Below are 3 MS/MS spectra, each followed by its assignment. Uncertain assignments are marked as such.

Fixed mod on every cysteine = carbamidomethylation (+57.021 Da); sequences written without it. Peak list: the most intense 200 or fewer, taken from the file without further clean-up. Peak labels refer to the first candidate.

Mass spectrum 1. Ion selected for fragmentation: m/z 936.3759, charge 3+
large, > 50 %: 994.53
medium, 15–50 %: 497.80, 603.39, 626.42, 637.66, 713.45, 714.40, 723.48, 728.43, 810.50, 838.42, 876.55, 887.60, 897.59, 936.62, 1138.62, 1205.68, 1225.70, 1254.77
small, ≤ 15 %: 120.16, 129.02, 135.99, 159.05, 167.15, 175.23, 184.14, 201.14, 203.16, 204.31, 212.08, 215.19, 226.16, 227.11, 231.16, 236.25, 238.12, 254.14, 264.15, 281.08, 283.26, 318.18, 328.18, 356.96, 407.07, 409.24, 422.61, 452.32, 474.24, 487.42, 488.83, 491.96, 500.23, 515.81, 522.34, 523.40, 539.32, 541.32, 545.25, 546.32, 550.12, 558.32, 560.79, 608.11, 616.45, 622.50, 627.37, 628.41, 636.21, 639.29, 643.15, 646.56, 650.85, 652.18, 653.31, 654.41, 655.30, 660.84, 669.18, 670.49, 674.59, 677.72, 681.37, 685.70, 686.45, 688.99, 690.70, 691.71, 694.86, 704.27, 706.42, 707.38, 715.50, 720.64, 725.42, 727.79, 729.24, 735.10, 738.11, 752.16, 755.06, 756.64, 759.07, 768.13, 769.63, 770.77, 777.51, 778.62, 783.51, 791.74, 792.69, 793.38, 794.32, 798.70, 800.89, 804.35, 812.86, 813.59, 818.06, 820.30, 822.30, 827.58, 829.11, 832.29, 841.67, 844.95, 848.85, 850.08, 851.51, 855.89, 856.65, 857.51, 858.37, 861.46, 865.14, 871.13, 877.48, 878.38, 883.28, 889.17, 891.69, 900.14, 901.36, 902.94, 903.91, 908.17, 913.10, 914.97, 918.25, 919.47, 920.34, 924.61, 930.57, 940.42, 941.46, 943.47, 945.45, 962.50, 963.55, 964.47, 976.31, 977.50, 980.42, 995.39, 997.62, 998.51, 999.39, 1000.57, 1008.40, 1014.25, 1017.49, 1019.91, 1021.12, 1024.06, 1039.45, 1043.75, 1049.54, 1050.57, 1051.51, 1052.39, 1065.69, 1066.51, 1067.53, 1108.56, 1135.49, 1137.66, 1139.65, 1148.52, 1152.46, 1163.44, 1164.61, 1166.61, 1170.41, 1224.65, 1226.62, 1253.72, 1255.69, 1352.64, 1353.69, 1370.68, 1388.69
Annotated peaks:
120.16  F immonium
175.23  y(1)
497.80  y(9)++
523.40  y(4)
541.32  b(5)
603.39  y(11)++
626.42  a(6)
654.41  b(6)
655.30  b(6) isotope
723.48  y(6)
783.51  b(7)
810.50  y(7)
858.37  b(16)-H3PO4++
897.59  y(8) or b(8)
930.57  precursor-H2O+++
994.53  y(9)
995.39  y(9) isotope
998.51  b(9)
999.39  b(9) isotope
1067.53  b(10)-H3PO4
1108.56  y(10)
1166.61  b(11)-H3PO4
1205.68  y(11)
Hits: {"SVCGHLENTS(+79.97)VGNS(+79.97)PNPSSAENSFR": 0.85, "SVCGHLENT(+79.97)SVGNS(+79.97)PNPSSAENSFR": 0.10}
The site of the modification is ambiguous.

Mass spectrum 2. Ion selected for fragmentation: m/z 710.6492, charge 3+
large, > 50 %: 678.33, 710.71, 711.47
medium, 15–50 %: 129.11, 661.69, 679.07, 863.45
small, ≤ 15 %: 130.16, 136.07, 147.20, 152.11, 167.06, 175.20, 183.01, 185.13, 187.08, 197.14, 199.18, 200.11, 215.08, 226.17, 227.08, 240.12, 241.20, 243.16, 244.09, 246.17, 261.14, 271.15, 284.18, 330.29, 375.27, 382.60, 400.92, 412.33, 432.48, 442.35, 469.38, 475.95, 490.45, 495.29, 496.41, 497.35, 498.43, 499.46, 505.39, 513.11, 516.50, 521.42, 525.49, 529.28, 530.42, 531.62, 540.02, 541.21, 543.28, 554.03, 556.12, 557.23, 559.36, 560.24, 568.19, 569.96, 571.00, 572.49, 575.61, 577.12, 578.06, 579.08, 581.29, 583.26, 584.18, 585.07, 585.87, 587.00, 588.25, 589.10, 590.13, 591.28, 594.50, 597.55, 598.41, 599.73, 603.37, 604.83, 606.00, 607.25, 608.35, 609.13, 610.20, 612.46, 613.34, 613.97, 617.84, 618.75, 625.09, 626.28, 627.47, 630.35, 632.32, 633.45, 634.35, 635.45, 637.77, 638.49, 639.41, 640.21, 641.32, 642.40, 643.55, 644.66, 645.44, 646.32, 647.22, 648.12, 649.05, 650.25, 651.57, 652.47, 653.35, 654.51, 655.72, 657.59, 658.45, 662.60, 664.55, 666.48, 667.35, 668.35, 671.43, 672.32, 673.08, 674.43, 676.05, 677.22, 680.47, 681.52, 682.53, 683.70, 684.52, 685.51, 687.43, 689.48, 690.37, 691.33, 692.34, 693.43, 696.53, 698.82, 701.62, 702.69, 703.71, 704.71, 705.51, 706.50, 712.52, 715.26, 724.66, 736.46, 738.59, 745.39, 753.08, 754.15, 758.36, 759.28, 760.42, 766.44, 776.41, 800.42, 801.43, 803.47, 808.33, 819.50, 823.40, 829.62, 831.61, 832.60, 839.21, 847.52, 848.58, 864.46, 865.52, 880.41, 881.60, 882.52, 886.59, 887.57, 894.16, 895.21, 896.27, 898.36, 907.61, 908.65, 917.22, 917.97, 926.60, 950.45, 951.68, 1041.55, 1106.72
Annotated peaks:
136.07  Y immonium
246.17  y(2)
432.48  y(7)++
496.41  y(8)++
529.28  b(4)
637.77  y(11)++
672.32  b(5)-NH3 or y(12)-H3PO4++
678.33  precursor-H3PO4+++
758.36  b(6)-H3PO4
759.28  b(6)-H3PO4 isotope
863.45  y(7)
864.46  y(7) isotope
Hits: {"KREDCS(+79.97)PADKPYIDEAR": 0.99}

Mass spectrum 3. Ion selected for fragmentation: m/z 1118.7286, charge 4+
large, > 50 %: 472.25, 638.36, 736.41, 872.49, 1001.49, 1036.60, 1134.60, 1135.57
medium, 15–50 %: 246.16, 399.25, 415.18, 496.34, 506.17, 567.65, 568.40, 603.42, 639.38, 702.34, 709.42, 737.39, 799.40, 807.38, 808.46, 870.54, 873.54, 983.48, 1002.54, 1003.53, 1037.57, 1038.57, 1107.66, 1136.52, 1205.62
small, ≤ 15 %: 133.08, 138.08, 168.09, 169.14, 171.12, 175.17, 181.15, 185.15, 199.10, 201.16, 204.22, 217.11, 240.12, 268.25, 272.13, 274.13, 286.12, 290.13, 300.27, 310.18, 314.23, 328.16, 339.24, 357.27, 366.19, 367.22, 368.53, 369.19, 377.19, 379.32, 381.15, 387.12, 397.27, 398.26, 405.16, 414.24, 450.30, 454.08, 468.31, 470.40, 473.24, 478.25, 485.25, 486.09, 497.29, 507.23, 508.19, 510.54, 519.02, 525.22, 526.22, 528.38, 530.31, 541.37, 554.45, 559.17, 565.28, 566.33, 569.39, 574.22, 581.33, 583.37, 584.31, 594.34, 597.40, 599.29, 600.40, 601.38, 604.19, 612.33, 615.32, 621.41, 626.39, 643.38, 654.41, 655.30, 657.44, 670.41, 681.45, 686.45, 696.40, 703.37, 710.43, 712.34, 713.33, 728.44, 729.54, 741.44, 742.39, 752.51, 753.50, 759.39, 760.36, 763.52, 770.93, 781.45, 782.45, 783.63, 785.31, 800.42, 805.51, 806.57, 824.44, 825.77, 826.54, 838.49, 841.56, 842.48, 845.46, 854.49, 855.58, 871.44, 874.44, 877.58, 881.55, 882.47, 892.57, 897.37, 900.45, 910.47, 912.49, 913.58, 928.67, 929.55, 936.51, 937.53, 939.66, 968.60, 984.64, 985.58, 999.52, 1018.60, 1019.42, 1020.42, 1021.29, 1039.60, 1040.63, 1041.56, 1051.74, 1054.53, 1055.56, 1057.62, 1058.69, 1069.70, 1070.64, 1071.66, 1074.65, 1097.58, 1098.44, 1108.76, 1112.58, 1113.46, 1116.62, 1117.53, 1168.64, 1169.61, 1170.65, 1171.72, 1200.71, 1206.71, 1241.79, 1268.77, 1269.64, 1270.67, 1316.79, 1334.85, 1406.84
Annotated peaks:
175.17  y(1)
217.11  b(2)
246.16  y(2)
357.27  y(3)-H2O
377.19  b(3)
472.25  y(4)
473.24  y(4) isotope
506.17  b(4)
507.23  b(4) isotope
541.37  y(5)-H3PO4
603.42  y(11)++ or b(5)
638.36  y(6)-H3PO4
639.38  y(5)
702.34  b(6)
703.37  b(6) isotope
709.42  y(7)-H3PO4
736.41  y(6)
737.39  y(6) isotope
759.39  b(7)
807.38  y(7)
808.46  y(7) isotope
838.49  y(8)-H3PO4
854.49  b(8)-H2O
872.49  b(8)
873.54  b(8) isotope
936.51  y(8)
937.53  y(8) isotope
983.48  b(9)-H2O
984.64  b(9)-H2O isotope
1001.49  b(9)
1002.54  b(9) isotope
1036.60  y(10)-H3PO4
1037.57  y(9)
1038.57  y(9) isotope
1107.66  y(11)-H3PO4
1108.76  y(11)-H3PO4 isotope
1134.60  y(10)
1135.57  y(10) isotope
1169.61  b(11)
1170.65  b(11) isotope
1205.62  y(11)
1206.71  y(11) isotope
1268.77  b(12)
1269.64  b(12) isotope
Hits: {"TDCEPVGLEPAVEQSSAASELAEAS(+79.97)SEELAEAPTEAPS(+79.97)PEAR": 0.25, "TDCEPVGLEPAVEQSS(+79.97)AASELAEASSEELAEAPTEAPS(+79.97)PEAR": 0.20, "TDCEPVGLEPAVEQS(+79.97)SAASELAEASSEELAEAPTEAPS(+79.97)PEAR": 0.20, "TDCEPVGLEPAVEQSSAASELAEASS(+79.97)EELAEAPTEAPS(+79.97)PEAR": 0.20}
The site of the modification is ambiguous.

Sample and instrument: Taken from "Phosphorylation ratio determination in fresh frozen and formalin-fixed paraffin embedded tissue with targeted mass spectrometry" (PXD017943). This one is from Homo sapiens. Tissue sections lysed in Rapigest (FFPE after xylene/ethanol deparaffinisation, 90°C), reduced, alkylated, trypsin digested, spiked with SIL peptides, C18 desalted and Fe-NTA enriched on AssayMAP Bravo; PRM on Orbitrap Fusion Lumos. Acquisition instrument: Orbitrap Fusion Lumos. Fragment masses are of low resolution, good to about 0.5 m/z.